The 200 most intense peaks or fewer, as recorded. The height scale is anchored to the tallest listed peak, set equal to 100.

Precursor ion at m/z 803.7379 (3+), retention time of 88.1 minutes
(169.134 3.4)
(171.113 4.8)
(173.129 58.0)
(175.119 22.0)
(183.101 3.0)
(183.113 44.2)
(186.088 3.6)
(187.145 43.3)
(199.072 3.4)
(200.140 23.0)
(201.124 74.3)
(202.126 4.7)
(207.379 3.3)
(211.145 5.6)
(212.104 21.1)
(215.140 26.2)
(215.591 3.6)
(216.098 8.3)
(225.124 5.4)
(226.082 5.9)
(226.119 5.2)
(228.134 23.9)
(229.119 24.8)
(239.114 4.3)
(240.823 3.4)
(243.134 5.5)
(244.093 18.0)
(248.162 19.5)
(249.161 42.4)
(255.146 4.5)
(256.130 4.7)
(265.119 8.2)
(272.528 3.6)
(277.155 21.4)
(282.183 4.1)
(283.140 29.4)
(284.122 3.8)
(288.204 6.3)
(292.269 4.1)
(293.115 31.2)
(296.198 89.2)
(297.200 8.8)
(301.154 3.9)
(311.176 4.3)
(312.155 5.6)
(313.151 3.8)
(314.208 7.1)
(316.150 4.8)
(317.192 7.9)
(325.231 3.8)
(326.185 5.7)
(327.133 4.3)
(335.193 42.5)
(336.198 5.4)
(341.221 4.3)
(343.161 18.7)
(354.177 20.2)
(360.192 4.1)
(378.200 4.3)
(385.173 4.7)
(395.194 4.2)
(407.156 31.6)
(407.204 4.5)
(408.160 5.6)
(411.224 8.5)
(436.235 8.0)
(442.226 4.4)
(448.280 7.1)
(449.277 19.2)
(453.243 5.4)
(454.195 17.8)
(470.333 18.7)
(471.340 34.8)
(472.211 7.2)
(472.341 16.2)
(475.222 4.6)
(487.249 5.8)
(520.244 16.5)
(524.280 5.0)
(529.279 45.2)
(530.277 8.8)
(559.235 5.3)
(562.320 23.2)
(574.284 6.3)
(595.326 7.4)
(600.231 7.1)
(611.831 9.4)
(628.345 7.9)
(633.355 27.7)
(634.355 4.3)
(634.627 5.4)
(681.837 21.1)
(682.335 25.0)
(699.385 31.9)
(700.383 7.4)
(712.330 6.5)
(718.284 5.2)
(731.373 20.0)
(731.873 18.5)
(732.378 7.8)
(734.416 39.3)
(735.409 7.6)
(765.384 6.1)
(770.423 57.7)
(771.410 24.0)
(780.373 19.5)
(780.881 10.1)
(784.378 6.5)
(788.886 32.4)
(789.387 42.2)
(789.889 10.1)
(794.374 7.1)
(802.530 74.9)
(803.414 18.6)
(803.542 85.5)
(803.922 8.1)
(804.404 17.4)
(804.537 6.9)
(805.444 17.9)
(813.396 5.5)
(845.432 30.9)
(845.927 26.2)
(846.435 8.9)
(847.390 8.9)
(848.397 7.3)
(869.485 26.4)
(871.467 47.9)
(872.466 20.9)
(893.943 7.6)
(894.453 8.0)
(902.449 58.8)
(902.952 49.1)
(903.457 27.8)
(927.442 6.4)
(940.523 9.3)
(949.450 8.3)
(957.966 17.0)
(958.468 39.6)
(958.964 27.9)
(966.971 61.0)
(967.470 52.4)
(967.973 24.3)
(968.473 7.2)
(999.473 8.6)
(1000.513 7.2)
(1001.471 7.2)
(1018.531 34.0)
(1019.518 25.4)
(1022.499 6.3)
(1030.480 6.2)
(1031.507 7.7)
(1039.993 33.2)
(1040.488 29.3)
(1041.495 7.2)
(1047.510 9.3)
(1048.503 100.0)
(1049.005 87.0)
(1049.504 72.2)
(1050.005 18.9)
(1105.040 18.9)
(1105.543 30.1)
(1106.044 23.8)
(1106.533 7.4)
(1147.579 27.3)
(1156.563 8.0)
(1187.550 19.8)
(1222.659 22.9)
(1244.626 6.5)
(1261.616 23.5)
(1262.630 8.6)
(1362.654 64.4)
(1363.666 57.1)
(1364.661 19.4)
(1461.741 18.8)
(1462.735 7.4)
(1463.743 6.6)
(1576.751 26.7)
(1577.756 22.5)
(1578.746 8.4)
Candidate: VTIYENLDVTNEFHTANLSTK
Probability: 0.99
Modified residues: none; Precursor neutral mass: 2408.192 Da
Fragment annotation:
y2	248.162
y3	335.193
y4	448.280
y5	562.320
y6	633.355
y7	734.416
y8	871.467
y8++	436.235
y9	1018.531
y10	1147.579
y10++	574.284
y11	1261.616
y12	1362.654
y12++	681.837
y13	1461.741
y13++	731.373
y14	1576.751
y14++	788.886
y15++	845.432
y16++	902.449
y17++	966.971
y18++	1048.503
y19++	1105.040
b2	201.124
b3	314.208
y9-H2O	1000.513
y14-NH3++	780.373
y16-NH3++	893.943
y17-H2O++	957.966
y17-NH3++	958.468
y18-NH3++	1039.993
b2-H2O	183.113
b3-H2O	296.198
b11-H2O	1244.626
a2	173.129
int. AN	186.088
int. TI-CO	187.145
int. NL-CO	200.140
int. TI	215.140
int. TN	216.098
int. EN-H2O	226.082
int. NL	228.134
int. LD	229.119
int. HT	239.114
int. EN	244.093
int. IY-CO	249.161
int. YE-CO	265.119
int. IY	277.155
int. YE	293.115
int. DVT	316.150
int. NLD	343.161
int. YEN	407.156
int. IYEN	520.244
b2 M+1	202.126
b3-H2O M+1	297.200
y3 M+1	336.198
int. YEN M+1	408.160
y6 M+1	634.355
y12++ M+1	682.335
y13++ M+1	731.873
y13++ M+2	732.378
y14-NH3++ M+1	780.881
y14++ M+1	789.387
y14++ M+2	789.889
y15++ M+1	845.927
y15++ M+2	846.435
y8 M+1	872.466
y16-NH3++ M+1	894.453
y16++ M+1	902.952
y16++ M+2	903.457
y17-NH3++ M+1	958.964
y17++ M+1	967.470
y17++ M+2	967.973
y17++ M+3	968.473
y18-NH3++ M+1	1040.488
y18++ M+1	1049.005
y18++ M+2	1049.504
y18++ M+3	1050.005
y19++ M+1	1105.543
y19++ M+2	1106.044
y11 M+1	1262.630
y12 M+1	1363.666
y12 M+2	1364.661
y13 M+1	1462.735
y13 M+2	1463.743
y14 M+1	1577.756
y14 M+2	1578.746

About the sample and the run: Sample: Homo sapiens. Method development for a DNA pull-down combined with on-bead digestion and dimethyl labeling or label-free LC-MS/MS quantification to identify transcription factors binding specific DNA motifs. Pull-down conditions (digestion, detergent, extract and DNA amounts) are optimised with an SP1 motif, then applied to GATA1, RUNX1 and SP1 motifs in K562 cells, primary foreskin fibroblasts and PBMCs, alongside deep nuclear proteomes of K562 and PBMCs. Sample conditions: treatment: SP1 motif DNA; method: label-free; digestion: trypsin and LysC. The protease used was trypsin. Fragmentation | HCD.